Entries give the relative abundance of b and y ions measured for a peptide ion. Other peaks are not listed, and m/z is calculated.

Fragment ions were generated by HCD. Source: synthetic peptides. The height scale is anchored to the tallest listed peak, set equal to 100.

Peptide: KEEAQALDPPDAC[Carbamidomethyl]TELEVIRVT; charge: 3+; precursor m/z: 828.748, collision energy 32
	120.066 = 3 "y1+"
	219.134 = 4 "y2+"
	258.145 = 3 "b2+"
	375.235 = 35 "y3+"
	385.706 = 1 "b7++"
	387.187 = 5 "b3+"
	443.219 = 3 "b8++"
	458.225 = 6 "b4+"
	488.319 = 28 "y4+"
	491.746 = 4 "b9++"
	586.283 = 12 "b5+"
	587.388 = 34 "y5+"
	597.786 = 2 "b11++"
	633.304 = 5 "b12++"
	657.320 = 18 "b6+"
	713.319 = 2 "b13++"
	716.430 = 46 "y6+"
	751.880 = 7 "y13++"
	763.843 = 2 "b14++"
	770.404 = 28 "b7+"
	800.406 = 80 "y14++"
	829.514 = 40 "y7+"
	884.907 = 2 "b16++"
	885.431 = 100 "b8+"
	949.428 = 2 "b17++"
	958.557 = 19 "y8+"
	982.484 = 3 "b9+"
	1059.604 = 18 "y9+"
	1194.564 = 2 "b11+"
	1219.635 = 8 "y10+"
	1265.601 = 5 "b12+"
	1290.672 = 4 "y11+"
	1405.699 = 2 "y12+"
	1502.752 = 2 "y13+"

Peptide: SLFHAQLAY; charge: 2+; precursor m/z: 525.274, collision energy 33
	182.081 = 100 "y1+"
	201.123 = 10 "b2+"
	253.118 = 23 "y2+"
	342.677 = 7 "b6++"
	366.202 = 1 "y3+"
	399.219 = 3 "b7++"
	485.251 = 17 "b4+"
	556.288 = 29 "b5+"
	684.346 = 79 "b6+"
	797.430 = 55 "b7+"
	849.425 = 2 "y7+"
	868.468 = 28 "b8+"

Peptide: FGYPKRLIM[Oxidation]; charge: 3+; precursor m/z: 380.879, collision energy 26
	166.053 = 7 "y1+"
	205.097 = 4 "b2+"
	279.137 = 1 "y2+"
	375.208 = 1 "b6++"
	387.239 = 70 "y6++"
	468.770 = 16 "y7++"
	497.281 = 100 "y8++"
	548.323 = 3 "y4+"
	676.417 = 3 "y5+"
	773.470 = 19 "y6+"

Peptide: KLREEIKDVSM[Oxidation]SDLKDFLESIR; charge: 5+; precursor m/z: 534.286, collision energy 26
	175.119 = 11 "y1+"
	288.203 = 7 "y2+"
	375.235 = 61 "y3+"
	449.243 = 4 "b11+++"
	504.278 = 100 "y4+"
	516.596 = 18 "b13+++"
	556.327 = 7 "b9++"
	560.822 = 18 "y9++"
	596.989 = 4 "b15+++"
	599.843 = 7 "b10++"
	617.362 = 14 "y5+"
	618.335 = 11 "y10++"
	635.331 = 21 "b16+++"
	661.851 = 29 "y11++"
	673.361 = 4 "b11++"
	684.354 = 46 "b17+++"
	722.049 = 14 "b18+++"
	735.369 = 7 "y12++"
	764.430 = 4 "y6+"
	774.390 = 7 "b13++"
	830.932 = 11 "b14++"
	879.457 = 7 "y7+"

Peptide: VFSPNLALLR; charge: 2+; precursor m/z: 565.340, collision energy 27
	175.119 = 3 "y1+"
	247.144 = 45 "b2+"
	288.203 = 4 "y2+"
	334.176 = 21 "b3+"
	350.229 = 1 "y6++"
	398.756 = 64 "y7++"
	401.287 = 6 "y3+"
	442.272 = 56 "y8++"
	472.324 = 19 "y4+"
	515.806 = 2 "y9++"
	585.408 = 14 "y5+"
	699.451 = 11 "y6+"
	796.504 = 73 "y7+"
	883.536 = 100 "y8+"
	1030.604 = 12 "y9+"

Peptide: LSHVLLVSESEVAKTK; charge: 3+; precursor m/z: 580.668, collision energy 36
	147.113 = 22 "y1+"
	201.123 = 11 "b2+"
	248.160 = 35 "y2+"
	273.684 = 3 "y5++"
	332.213 = 5 "b6++"
	338.182 = 41 "b3+"
	376.255 = 27 "y3+"
	381.721 = 4 "y7++"
	437.251 = 72 "b4+"
	447.293 = 54 "y4+"
	489.759 = 4 "y9++"
	546.361 = 48 "y5+"
	550.335 = 100 "b5+"
	663.419 = 78 "b6+"
	675.404 = 25 "y6+"
	762.436 = 61 "y7+"
	849.519 = 5 "b8+"
	891.478 = 17 "y8+"
	978.510 = 42 "y9+"
	1077.579 = 9 "y10+"

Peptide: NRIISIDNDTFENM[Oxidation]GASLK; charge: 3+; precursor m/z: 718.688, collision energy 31
	147.113 = 48 "y1+"
	260.197 = 14 "y2+"
	271.151 = 19 "b2+"
	292.679 = 5 "b5++"
	347.229 = 44 "y3+"
	384.235 = 19 "b3+"
	418.266 = 7 "y4+"
	475.287 = 39 "y5+"
	497.319 = 100 "b4+"
	506.742 = 11 "y9++"
	521.270 = 14 "b9++"
	571.794 = 16 "b10++"
	584.352 = 56 "b5+"
	622.323 = 23 "y6+"
	645.328 = 4 "b11++"
	697.436 = 60 "b6+"
	709.849 = 15 "b12++"
	736.366 = 63 "y7+"
	812.462 = 69 "b7+"
	865.408 = 75 "y8+"
	904.418 = 7 "b16++"
	926.505 = 20 "b8+"
	1012.477 = 58 "y9+"
	1041.532 = 48 "b9+"
	1113.525 = 12 "y10+"
	1142.580 = 25 "b10+"
	1228.551 = 8 "y11+"
	1289.648 = 5 "b11+"

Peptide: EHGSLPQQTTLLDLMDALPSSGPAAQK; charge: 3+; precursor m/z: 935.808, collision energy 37
	147.113 = 6 "y1+"
	267.109 = 8 "b2+"
	275.171 = 6 "y2+"
	324.130 = 4 "b3+"
	346.208 = 9 "y3+"
	375.182 = 3 "b7++"
	411.162 = 6 "b4+"
	417.246 = 2 "y4+"
	421.722 = 8 "y9++"
	439.212 = 6 "b8++"
	489.736 = 4 "b9++"
	514.298 = 16 "y5+"
	524.246 = 26 "b5+"
	571.320 = 17 "y6+"
	596.801 = 2 "b11++"
	621.299 = 3 "b6+"
	653.344 = 4 "b12++"
	658.352 = 17 "y7+"
	693.358 = 3 "y14++"
	710.857 = 6 "b13++"
	745.384 = 12 "y8+"
	749.358 = 10 "b7+"
	767.399 = 2 "b14++"
	842.437 = 100 "y9+"
	877.416 = 9 "b8+"
	955.521 = 9 "y10+"
	978.464 = 6 "b9+"
	1026.558 = 6 "y11+"
	1079.512 = 5 "b10+"
	1141.585 = 7 "y12+"
	1192.596 = 6 "b11+"
	1272.625 = 4 "y13+"
	1305.680 = 3 "b12+"
	1420.707 = 5 "b13+"

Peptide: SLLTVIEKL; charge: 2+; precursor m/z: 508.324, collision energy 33
	132.102 = 5 "y1+"
	201.123 = 100 "b2+"
	260.197 = 45 "y2+"
	314.207 = 28 "b3+"
	351.723 = 2 "y6++"
	389.239 = 27 "y3+"
	415.255 = 10 "b4+"
	502.324 = 32 "y4+"
	514.324 = 2 "b5+"
	601.392 = 33 "y5+"
	702.440 = 74 "y6+"
	815.524 = 71 "y7+"
	928.608 = 2 "y8+"

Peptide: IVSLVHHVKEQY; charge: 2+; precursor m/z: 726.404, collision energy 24
	213.160 = 29 "b2+"
	300.192 = 29 "b3+"
	310.140 = 14 "y2+"
	413.276 = 14 "b4+"
	567.277 = 29 "y4+"
	620.328 = 86 "y10++"
	635.867 = 100 "b11++"
	649.403 = 14 "b6+"
	666.346 = 29 "y5+"
	669.862 = 29 "y11++"
	786.462 = 29 "b7+"
	803.405 = 43 "y6+"
	885.531 = 43 "b8+"
	940.464 = 57 "y7+"
	1013.625 = 29 "b9+"
	1039.532 = 14 "y8+"
	1239.648 = 43 "y10+"

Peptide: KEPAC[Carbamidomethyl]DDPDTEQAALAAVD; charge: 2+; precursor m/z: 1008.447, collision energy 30
	233.113 = 13 "y2+"
	258.145 = 4 "b2+"
	304.150 = 3 "y3+"
	375.187 = 3 "y4+"
	426.235 = 5 "b4+"
	488.271 = 2 "y5+"
	565.227 = 4 "b10++"
	586.265 = 5 "b5+"
	629.748 = 9 "b11++"
	693.778 = 37 "b12++"
	701.292 = 9 "b6+"
	729.296 = 82 "b13++"
	764.815 = 100 "b14++"
	816.319 = 27 "b7+"
	821.357 = 38 "b15++"
	856.875 = 34 "b16++"
	892.394 = 10 "b17++"
	941.928 = 2 "b18++"
	1028.399 = 8 "b9+"
	1129.447 = 12 "b10+"
	1258.489 = 13 "b11+"
	1386.548 = 6 "b12+"
	1457.585 = 6 "b13+"
	1528.622 = 11 "b14+"
	1641.706 = 4 "b15+"
	1712.743 = 1 "b16+"

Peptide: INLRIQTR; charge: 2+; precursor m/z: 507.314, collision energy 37
	175.119 = 100 "y1+"
	228.134 = 79 "b2+"
	276.167 = 18 "y2+"
	337.209 = 3 "y5++"
	341.218 = 5 "b3+"
	393.751 = 29 "y6++"
	404.225 = 34 "y3+"
	450.772 = 21 "y7++"
	497.319 = 34 "b4+"
	517.309 = 89 "y4+"
	610.404 = 13 "b5+"
	738.462 = 26 "b6+"
	839.510 = 21 "b7+"